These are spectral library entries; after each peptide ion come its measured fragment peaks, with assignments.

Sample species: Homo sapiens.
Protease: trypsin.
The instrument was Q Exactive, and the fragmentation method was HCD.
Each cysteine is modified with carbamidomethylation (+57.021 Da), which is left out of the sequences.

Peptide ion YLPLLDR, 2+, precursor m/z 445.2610
104.053	4	?
112.087	3	immonium R-NH3
115.087	2	?
116.071	3	?
126.128	22	?
136.076	2	immonium Y
143.118	1	?
154.122	6	?
158.056	2	?
158.092	6	y1-NH3
175.119	50	y1
183.149	7	?
187.144	5	?
197.165	100	?
204.134	1	?
211.144	3	?
215.139	2	?
225.160	48	?
229.118	1	?
235.144	2	?
249.160	2	a2
255.108	1	?
263.139	5	?
273.119	8	y2-NH3
277.154	1	b2
290.145	3	y2
296.233	2	?
300.155	2	?
303.872	1	?
324.228	23	?
333.187	7	?
334.175	1	?
359.028	6	?
383.191	1	?
386.203	4	y3-NH3
388.718	19	?
401.203	2	?
403.230	7	y3
436.254	2	precursor-H2O(2+)
448.214	5	?
459.296	4	a4
486.291	1	?
487.291	14	b4
496.276	1	?
514.287	2	?
519.251	6	?
549.264	3	?
566.292	42	?
590.288	8	?
600.373	2	b5
648.333	2	?
665.360	85	?
715.401	4	b6
721.328	4	?
736.397	16	?
746.380	2	?
776.431	2	?
Match confidence: probable

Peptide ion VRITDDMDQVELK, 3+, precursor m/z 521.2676
101.071	5	immonium Q
102.055	2	immonium E
104.053	28	immonium M
110.071	3	?
120.081	2	b2-NH3(2+)
129.066	1	?
129.102	11	y1-H2O
130.086	9	y1-NH3
133.061	4	?
136.076	4	?
143.118	3	?
147.113	15	y1
171.076	2	?
175.119	4	?
183.112	2	?
197.128	2	internal IT-H2O
198.087	1	?
199.071	1	?
201.123	1	internal VE-CO
211.108	1	internal VE-H2O
215.139	2	internal IT
219.079	3	internal DM-CO
221.660	1	?
227.066	1	?
228.134	1	internal QV
229.118	4	internal VE
231.061	2	internal DD
239.150	8	b2-NH3
241.081	2	?
242.186	2	y2-H2O
243.134	1	internal EL
244.092	10	internal DQ
247.074	3	internal DM
256.176	5	b2
260.196	17	y2
274.187	2	?
293.171	2	b5(2+)
298.139	2	?
299.681	2	y5-H2O(2+)
327.676	1	?
332.109	1	internal TDD
339.166	2	internal QVE-H2O
340.150	2	?
342.202	1	internal VEL
343.161	4	internal DQV
350.684	3	b6(2+)
357.176	2	internal QVE
357.686	1	y6-NH3(2+)
369.140	1	?
369.200	2	?
369.260	2	b3
369.692	2	?
371.228	12	y3-H2O
375.132	1	internal MDQ
378.205	2	?
389.239	9	y3
391.704	1	?
421.254	4	?
438.161	2	?
445.191	1	internal ITDD
452.254	1	?
452.296	1	b4-H2O
455.175	2	?
470.307	5	b4
472.203	6	internal DQVE
472.277	3	?
473.718	2	b8(2+)
488.307	17	y4
513.349	1	?
540.265	2	?
584.318	1	?
585.334	18	b5
598.355	4	y5-H2O
599.338	12	y5-NH3
601.292	2	?
602.360	1	?
616.365	11	y5
628.376	5	?
652.364	1	?
653.352	1	?
671.346	2	?
672.352	5	?
682.350	4	b6-H2O
696.356	2	?
700.360	100	b6
713.380	2	y6-H2O
714.367	3	y6-NH3
721.331	1	?
725.392	6	?
731.391	32	y6
783.383	1	?
803.407	1	a7
821.378	1	?
831.401	12	b7
862.435	3	y7
928.417	2	b8-H2O
946.428	10	b8
1056.477	1	b9-H2O
1074.486	6	b9
1302.600	1	b11
Match confidence: confident

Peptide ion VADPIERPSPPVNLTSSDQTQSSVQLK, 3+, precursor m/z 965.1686
129.102	20	y1-H2O
130.086	15	y1-NH3
133.042	9	?
136.075	7	?
143.118	20	a2
147.112	31	y1
171.112	28	b2
175.118	7	?
183.149	11	internal PI-CO
200.139	10	internal NL-CO
211.143	10	internal PI
228.134	15	internal NL
244.165	18	y4(2+)
260.197	24	y2
284.123	8	internal ADP
286.139	34	b3
311.171	12	internal PVN
355.159	8	?
370.244	14	y3-H2O
371.228	17	y3-NH3
383.191	7	b4
388.254	34	y3
408.221	12	internal PPVN
468.243	10	?
487.275	10	?
487.322	19	y4
496.284	15	internal PIER
519.202	9	?
531.781	13	b10(2+)
544.296	31	?
574.354	25	y5
580.306	12	b11(2+)
600.840	20	?
601.805	15	y11-H2O(2+)
608.375	44	?
625.318	8	b6
629.841	11	b12(2+)
642.355	9	?
642.855	10	?
651.361	12	?
655.363	13	?
658.350	9	?
661.386	46	y6
666.839	24	?
680.370	19	internal PIERPS
686.863	30	b13(2+)
693.870	8	?
735.380	9	?
743.404	31	b14(2+)
772.419	17	y7-NH3
774.359	10	?
781.416	32	b7
785.418	8	b15-NH3(2+)
789.446	38	y7
793.934	12	b15(2+)
795.396	8	?
842.484	40	?
843.382	8	?
861.389	8	?
890.491	61	y8
911.446	8	?
947.485	9	b9-H2O
955.567	8	?
955.976	7	?
956.489	12	y18-NH3(2+)
957.421	7	?
973.544	20	?
1001.526	21	y9-NH3
1002.515	8	?
1003.412	7	?
1018.551	29	y9
1026.599	12	?
1087.590	25	?
1116.550	7	y10-NH3
1133.576	37	y10
1177.475	7	?
1200.674	14	?
1202.600	16	y11-H2O
1220.608	57	y11
1230.677	9	a12
1256.647	7	?
1258.674	43	b12
1289.631	10	y12-H2O
1290.622	13	y12-NH3
1296.172	7	y24-NH3(2+)
1301.702	8	?
1304.685	20	y24(2+)
1307.640	100	y12
1309.735	40	?
1362.185	10	y25(2+)
1372.720	28	b13
1390.680	7	y13-H2O
1391.673	10	y13-NH3
1408.689	67	y13
1457.803	9	a14
1469.745	10	?
1485.799	20	b14
1521.766	11	y14
1586.841	8	b15
1635.813	11	y15
Match confidence: confident

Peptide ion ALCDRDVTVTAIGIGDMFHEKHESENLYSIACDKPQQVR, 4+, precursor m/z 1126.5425
125.169	15	?
125.196	37	?
125.224	48	?
125.252	45	?
125.280	19	?
175.119	26	y1
199.180	12	?
227.175	10	?
244.093	14	internal EN
281.815	9	?
341.218	14	internal IGIG
378.229	28	y6(2+)
470.260	13	?
515.757	16	b9(2+)
551.277	18	y9(2+)
557.271	21	b10-H2O(2+)
566.275	15	b10(2+)
583.784	10	?
592.789	16	b11-H2O(2+)
601.792	12	b11(2+)
610.327	12	y5-NH3
627.356	89	y5
651.334	15	y11(2+)
686.845	11	b13(2+)
694.350	10	?
732.866	15	y12(2+)
755.450	55	y6
846.430	9	y14(2+)
856.742	12	y21(3+)
870.477	24	y7
878.470	9	?
931.430	9	b8
949.452	13	y23(3+)
949.783	29	y23(3+) iso1
954.965	9	?
976.120	13	b26(3+)
1004.481	12	?
1006.798	10	y25(3+)
1008.475	10	?
1011.996	16	?
1012.244	21	?
1013.812	29	b27(3+)
1019.485	11	?
1030.505	70	b9
1037.002	16	b19(2+)
1059.503	11	?
1062.499	10	?
1063.494	16	y27(3+)
1068.169	25	b28(3+)
1087.517	30	y18(2+)
1091.173	17	?
1097.179	22	b29(3+)
1101.540	100	y9
1102.024	20	?
1104.289	10	?
1104.544	15	?
1112.780	12	?
1115.529	11	?
1115.783	18	?
1118.532	9	?
1122.042	16	precursor-H2O(4+)
1122.291	50	precursor-NH3(4+)
1122.537	75	precursor-NH3(4+) iso1
1122.786	84	precursor-NH3(4+) iso2
1128.871	15	?
1131.541	11	b10
1134.874	18	b30(3+)
1151.564	22	y19(2+)
1158.556	23	b31(3+)
1165.564	21	b21(2+)
1202.580	31	b11
1212.234	9	?
1214.628	24	y10
1216.084	16	y20(2+)
1218.647	37	?
1219.648	59	?
1225.593	15	?
1250.234	11	b33(3+)
1284.614	19	y21(2+)
1292.943	13	b34(3+)
1293.267	36	b34(3+) iso1
1299.117	10	?
1301.662	50	y11
1315.666	25	b12
1358.140	11	y22(2+)
1372.688	17	b13
1424.164	9	?
1444.352	14	?
1462.744	9	?
1463.738	11	?
1464.724	29	y12
1481.686	9	?
1485.774	9	b14
1509.691	24	y25(2+)
1594.744	22	y27(2+)
1602.248	9	?
1657.818	21	b16
1687.903	36	?
1688.904	91	?
1875.362	10	?
Match confidence: confident